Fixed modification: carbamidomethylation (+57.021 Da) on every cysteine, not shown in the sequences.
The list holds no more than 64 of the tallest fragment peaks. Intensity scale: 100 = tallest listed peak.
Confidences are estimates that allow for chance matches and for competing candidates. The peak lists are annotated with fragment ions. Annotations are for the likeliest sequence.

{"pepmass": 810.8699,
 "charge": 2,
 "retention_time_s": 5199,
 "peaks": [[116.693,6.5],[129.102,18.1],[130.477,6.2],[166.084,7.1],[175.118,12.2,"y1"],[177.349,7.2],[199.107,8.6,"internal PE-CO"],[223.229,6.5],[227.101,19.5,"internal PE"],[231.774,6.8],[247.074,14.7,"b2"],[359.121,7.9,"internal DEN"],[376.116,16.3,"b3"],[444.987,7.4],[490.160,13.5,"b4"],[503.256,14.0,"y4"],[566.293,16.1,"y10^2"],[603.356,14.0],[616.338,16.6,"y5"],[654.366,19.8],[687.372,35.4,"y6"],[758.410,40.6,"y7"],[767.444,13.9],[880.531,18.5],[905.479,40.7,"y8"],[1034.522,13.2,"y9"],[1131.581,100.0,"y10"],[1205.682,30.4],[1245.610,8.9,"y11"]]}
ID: MDENPEFAAIEQAR
Probability: 99%
Modifications: none; Error: +0.2 ppm; Share of listed intensity explained: 70%; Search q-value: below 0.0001; Protein match: HTH-type transcriptional regulator (BATR1942_13350, A0ABM5M0A2); Order taken from the database: M1-D2, E11-A13

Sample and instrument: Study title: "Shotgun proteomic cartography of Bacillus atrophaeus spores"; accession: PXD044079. The biological source of the sample is Bacillus atrophaeus ATCC 9372. Experimental condition: strain: ATCC 9372; material: spores; extract: SDS-PAGE single band, trypsin digest. Peptides were produced with trypsin as the protease. These spectra were measured on Q Exactive HF.